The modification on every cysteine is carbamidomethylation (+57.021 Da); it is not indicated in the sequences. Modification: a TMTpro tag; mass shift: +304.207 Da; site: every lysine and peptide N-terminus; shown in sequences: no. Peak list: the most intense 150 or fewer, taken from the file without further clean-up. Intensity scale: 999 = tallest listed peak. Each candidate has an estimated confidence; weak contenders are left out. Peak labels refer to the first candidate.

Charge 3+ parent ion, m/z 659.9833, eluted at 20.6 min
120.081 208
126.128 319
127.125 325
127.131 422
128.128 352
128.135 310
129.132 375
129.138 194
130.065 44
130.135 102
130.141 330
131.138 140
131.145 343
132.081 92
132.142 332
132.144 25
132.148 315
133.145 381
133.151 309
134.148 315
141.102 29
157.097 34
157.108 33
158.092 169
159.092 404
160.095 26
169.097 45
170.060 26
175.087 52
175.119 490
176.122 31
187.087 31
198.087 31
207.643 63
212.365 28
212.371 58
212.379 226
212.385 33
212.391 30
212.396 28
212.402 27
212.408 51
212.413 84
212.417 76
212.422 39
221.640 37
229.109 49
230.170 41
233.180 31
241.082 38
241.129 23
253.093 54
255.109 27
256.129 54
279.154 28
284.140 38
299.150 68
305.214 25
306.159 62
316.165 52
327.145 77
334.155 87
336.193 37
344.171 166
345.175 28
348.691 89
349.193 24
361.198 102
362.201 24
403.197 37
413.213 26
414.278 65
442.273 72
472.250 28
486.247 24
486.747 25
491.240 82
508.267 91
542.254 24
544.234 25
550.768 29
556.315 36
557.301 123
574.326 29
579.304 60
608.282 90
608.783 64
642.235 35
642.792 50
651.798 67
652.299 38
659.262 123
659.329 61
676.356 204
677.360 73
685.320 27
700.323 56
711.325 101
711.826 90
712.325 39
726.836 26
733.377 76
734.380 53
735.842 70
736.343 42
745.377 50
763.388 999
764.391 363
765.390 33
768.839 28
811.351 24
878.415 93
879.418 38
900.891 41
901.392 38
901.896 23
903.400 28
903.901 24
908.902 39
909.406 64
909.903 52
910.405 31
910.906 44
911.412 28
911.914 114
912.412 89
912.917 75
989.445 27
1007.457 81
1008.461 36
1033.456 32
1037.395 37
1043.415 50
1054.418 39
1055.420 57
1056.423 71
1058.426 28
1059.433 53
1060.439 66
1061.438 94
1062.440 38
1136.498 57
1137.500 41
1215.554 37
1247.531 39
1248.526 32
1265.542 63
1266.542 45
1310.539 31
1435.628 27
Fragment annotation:
763.388 → y6
175.119 → y1
127.131 → reporter ion
159.092 → immonium W
133.145 → reporter ion
129.132 → reporter ion
764.391 → y6 isotope
128.128 → reporter ion
131.145 → reporter ion
132.142 → reporter ion
130.141 → reporter ion
127.125 → reporter ion
126.128 → reporter ion
132.148 → reporter ion
134.148 → reporter ion
128.135 → reporter ion
133.151 → reporter ion
120.081 → immonium F
676.356 → y5
129.138 → reporter ion
158.092 → y1-NH3
344.171 → y2-NH3
131.138 → reporter ion
557.301 → b2
361.198 → y2
130.135 → reporter ion
711.325 → y11²⁺
878.415 → y7
508.267 → y3
608.282 → b7²⁺
711.826 → y11²⁺ isotope
348.691 → b3-NH3²⁺
334.155 → FW internal
491.240 → y3-NH3
1007.457 → y8
677.360 → y5 isotope
442.273 → b1
735.842 → b10²⁺
651.798 → b8²⁺
414.278 → a1
608.783 → b7²⁺ isotope
1265.542 → y10
306.159 → FW-CO internal
579.304 → y4
1136.498 → y9
700.323 → b9²⁺
256.129 → SPA internal
316.165 → PAF internal
745.377 → y6-H2O
642.792 → b8-H2O²⁺
169.097 → PA internal
1266.542 → y10 isotope
736.343 → b10²⁺ isotope
1137.500 → y9 isotope
712.325 → y11²⁺ 2nd isotope
1247.531 → y10-H2O
652.299 → b8²⁺ isotope
879.418 → y7 isotope
221.640 → b1²⁺
403.197 → SPAF internal
1215.554 → b7
1008.461 → y8 isotope
765.390 → y6 2nd isotope
157.108 → y1-H2O
1248.526 → y10-H2O isotope
176.122 → y1 isotope
550.768 → b6²⁺
141.102 → PA-CO internal
768.839 → y12²⁺
279.154 → b2²⁺
345.175 → y2-NH3 isotope
989.445 → y8-H2O
726.836 → b10-H2O²⁺
413.213 → b4-NH3²⁺
160.095 → immonium W isotope
544.234 → REEE internal
132.144 → reporter ion
305.214 → cleaved tag
486.747 → b5²⁺ isotope
486.247 → b5²⁺
362.201 → y2 isotope
349.193 → b3-NH3²⁺ isotope
542.254 → b6-NH3²⁺
Leading candidate: HDREEEDSPAFWR - secure, 99%
Mods: only the fixed ones; Molecular formula: C80[13C]7H125N23[15N]2O28; Theoretical neutral mass: 1976.9301 Da; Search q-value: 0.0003; From protein: Bis(5'-adenosyl)-triphosphatase (Fhit, Q9JIX3); Taxon: Rattus norvegicus

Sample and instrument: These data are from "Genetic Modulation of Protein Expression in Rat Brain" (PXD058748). Sample from Rattus norvegicus. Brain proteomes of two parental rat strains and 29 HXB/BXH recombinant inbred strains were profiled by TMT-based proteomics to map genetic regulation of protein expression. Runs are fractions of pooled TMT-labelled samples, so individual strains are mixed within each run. The protein sample was treated with trypsin for digestion. Which instrument and fragmentation? Orbitrap Fusion and HCD.